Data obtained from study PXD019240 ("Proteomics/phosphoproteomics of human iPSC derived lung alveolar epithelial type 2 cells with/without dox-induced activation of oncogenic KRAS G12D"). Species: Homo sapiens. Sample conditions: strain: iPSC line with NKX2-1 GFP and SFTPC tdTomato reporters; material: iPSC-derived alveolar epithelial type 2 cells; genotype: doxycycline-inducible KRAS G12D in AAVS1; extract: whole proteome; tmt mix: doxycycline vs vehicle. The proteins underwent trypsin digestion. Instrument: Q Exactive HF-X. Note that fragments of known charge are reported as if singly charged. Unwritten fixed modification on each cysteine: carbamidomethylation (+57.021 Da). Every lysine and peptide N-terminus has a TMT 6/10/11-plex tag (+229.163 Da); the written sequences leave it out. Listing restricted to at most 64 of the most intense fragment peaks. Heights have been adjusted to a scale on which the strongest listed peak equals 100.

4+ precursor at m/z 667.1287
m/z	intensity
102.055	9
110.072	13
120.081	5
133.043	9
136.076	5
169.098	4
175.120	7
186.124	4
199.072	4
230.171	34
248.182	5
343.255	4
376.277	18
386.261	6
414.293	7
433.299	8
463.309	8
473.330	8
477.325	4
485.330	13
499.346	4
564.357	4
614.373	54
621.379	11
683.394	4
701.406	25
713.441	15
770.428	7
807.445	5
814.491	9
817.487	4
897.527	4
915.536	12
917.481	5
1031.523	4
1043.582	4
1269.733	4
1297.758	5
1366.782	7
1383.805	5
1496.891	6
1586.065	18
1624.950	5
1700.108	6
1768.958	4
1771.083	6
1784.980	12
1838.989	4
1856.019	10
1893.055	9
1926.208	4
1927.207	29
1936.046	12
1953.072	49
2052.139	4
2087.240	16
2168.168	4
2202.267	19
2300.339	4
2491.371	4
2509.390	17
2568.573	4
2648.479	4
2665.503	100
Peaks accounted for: 102.055: E immonium, 133.043: C(cam) immonium, 175.120: y(1), 230.171: whole tag, 386.261: b(2), 499.346: b(3), 614.373: b(4), 713.441: b(5), 817.487: y(5), 1043.582: y(7), 1366.782: y(10)-NH3, 1383.805: y(10), 1496.891: y(11), 1624.950: y(12), 1784.980: y(13), 1838.989: y(14)-NH3, 1856.019: y(14), 1936.046: y(15)-NH3, 1953.072: y(15), 2052.139: y(16), 2665.503: parent
Matches:
1. GVLDVPACQIAIRPEGKNNR (very strong, 99%)
Mods: only the fixed ones; Elemental formula: C109[13C]8H199N33[15N]2O33S; Explained intensity: 50%; Bond coverage: 12 of 19; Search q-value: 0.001; Source protein: 1-phosphatidylinositol 4,5-bisphosphate phosphodiesterase gamma-1 (PLCG1, P19174); Protein positions: 874-893; Residues the ladder does not order: G1-V2, A11-R13, P14-E15, G16-N19